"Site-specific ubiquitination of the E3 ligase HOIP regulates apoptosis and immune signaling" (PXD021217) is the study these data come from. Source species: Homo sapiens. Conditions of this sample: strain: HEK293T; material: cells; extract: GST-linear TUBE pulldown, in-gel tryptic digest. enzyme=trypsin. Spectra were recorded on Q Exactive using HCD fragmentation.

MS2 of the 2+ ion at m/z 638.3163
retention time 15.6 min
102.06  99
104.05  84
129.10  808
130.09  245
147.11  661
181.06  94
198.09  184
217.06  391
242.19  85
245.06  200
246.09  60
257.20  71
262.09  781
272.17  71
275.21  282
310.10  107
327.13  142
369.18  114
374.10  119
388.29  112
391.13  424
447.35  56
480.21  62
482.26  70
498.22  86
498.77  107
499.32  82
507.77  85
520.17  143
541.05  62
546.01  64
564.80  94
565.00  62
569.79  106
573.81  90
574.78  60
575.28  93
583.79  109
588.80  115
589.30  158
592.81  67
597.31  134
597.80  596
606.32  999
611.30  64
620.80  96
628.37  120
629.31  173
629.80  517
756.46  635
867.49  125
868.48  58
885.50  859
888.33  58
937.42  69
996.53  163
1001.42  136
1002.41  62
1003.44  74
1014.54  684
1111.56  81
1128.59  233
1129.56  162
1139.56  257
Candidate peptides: {"M[Oxidation]NEEKEE[Dehydrated]LKK": "more likely than not, 70%", "M[Oxidation]NEEKE[Dehydrated]ELKK": "less likely, 20%"}
Same sequence; the site is what is uncertain.
From protein: TNFAIP3-interacting protein 1 (TNIP1, Q15025); Location: 483-492
What each peak is, assuming the first: {"E immonium": 102.06, "M immonium": 104.05, "y1-H2O": 129.10, "y1-NH3": 130.09, "y1": 147.11, "b2-CH4SO": 198.09, "int LK": 242.19, "b2-NH3": 245.06, "y2-H2O": 257.20, "b2": 262.09, "y2": 275.21, "b3-CH4SO": 327.13, "int KEE[Dehydrated]": 369.18, "b3-NH3": 374.10, "y3": 388.29, "b3": 391.13, "int KEE[Dehydrated]L": 482.26, "int EKEE[Dehydrated]": 498.22, "y8-H2O 2+": 498.77, "y4": 499.32, "y8 2+": 507.77, "b4": 520.17, "y9 2+": 564.80, "precursor-CH4SO 2+": 606.32, "y5": 628.37, "precursor-H2O 2+": 629.31, "precursor-NH3 2+": 629.80, "y6": 756.46, "y7-H2O": 867.49, "y7-NH3": 868.48, "y7": 885.50, "b7": 888.33, "b8-CH4SO": 937.42, "y8-H2O": 996.53, "b8": 1001.42, "y8": 1014.54, "y9-NH3": 1111.56, "y9": 1128.59}